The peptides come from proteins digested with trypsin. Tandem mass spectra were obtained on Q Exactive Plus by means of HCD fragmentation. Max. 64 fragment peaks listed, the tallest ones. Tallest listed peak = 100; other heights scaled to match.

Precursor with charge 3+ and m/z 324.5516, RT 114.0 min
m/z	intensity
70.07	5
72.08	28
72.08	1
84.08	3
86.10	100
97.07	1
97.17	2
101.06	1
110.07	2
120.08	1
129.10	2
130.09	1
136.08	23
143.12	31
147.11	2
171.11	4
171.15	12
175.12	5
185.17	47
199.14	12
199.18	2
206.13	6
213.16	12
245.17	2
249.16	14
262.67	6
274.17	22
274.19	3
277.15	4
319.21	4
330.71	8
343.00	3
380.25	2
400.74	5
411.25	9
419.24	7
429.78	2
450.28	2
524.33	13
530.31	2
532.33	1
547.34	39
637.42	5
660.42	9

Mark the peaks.
- y1+ +K, 147.11
- y3+ +FR, 450.28
- y4+ +P, 547.34
- y4++, 274.17
- y5+ +L, 660.42
- y5++, 330.71
- y6++ +V, 380.25
- y7++ +V, 429.78
- b2+ +LV, 213.16
- y1-H2O+, 129.10
- y1-NH3+, 130.09
- y4-NH3+, 530.31
- a2+, 185.17
- int(VV-CO), 171.15
- int(VV), 199.14
- imm. P, 70.07
- imm. V, 72.08
- imm. K-NH3, 84.08
- imm. L/I, 86.10
- imm. F, 120.08

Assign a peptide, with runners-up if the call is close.
1) LVVLPFRK - 99%